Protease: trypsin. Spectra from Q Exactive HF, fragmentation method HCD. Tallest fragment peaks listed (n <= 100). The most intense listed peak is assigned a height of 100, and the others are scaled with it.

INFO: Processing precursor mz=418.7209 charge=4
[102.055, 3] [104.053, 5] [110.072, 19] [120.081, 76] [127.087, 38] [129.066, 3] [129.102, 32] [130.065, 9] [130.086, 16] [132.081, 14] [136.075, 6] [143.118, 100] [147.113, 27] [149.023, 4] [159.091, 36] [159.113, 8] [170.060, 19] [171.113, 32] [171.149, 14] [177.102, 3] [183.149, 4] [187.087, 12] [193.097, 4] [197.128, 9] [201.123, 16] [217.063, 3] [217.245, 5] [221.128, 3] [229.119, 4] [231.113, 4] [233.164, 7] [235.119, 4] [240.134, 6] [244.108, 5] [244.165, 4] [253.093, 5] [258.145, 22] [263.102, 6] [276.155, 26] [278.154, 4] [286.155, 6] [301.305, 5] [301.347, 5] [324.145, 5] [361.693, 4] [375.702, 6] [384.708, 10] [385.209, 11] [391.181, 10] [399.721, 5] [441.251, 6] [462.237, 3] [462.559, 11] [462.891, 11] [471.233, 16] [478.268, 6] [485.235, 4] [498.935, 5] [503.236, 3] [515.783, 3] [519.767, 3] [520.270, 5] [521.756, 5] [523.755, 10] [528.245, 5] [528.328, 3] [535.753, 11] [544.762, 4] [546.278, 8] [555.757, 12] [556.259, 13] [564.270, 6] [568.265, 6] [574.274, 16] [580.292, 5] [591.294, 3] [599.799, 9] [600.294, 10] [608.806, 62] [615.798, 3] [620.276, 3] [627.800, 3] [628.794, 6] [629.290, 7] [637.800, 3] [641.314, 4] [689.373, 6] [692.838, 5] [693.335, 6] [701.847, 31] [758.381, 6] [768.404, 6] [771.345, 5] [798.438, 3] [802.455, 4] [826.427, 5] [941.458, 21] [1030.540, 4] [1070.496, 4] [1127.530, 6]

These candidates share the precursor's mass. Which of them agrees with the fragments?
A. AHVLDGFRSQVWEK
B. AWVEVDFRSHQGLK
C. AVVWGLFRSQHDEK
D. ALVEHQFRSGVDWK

AVVWGLFRSQHDEK, candidate C.

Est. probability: 0.99
Interpreted peaks:
* 102.055 = immonium E
* 110.072 = immonium H
* 120.081 = immonium F
* 129.102 = y(1)-H2O
* 130.086 = y(1)-NH3
* 143.118 = a(2)
* 147.113 = y(1)
* 159.091 = immonium W
* 171.113 = b(2)
* 187.087 = y(3)-H2O^2
* 244.108 = int. WG
* 253.093 = int. HD
* 258.145 = y(2)-H2O
* 276.155 = y(2)
* 286.155 = int. VW
* 391.181 = y(3)
* 523.755 = y(8)^2
* 528.245 = y(4)
* 580.292 = y(9)^2
* 599.799 = y(10)-H2O^2
* 600.294 = y(10)-NH3^2
* 608.806 = y(10)^2
* 692.838 = y(11)-H2O^2
* 693.335 = y(11)-NH3^2
* 701.847 = y(11)^2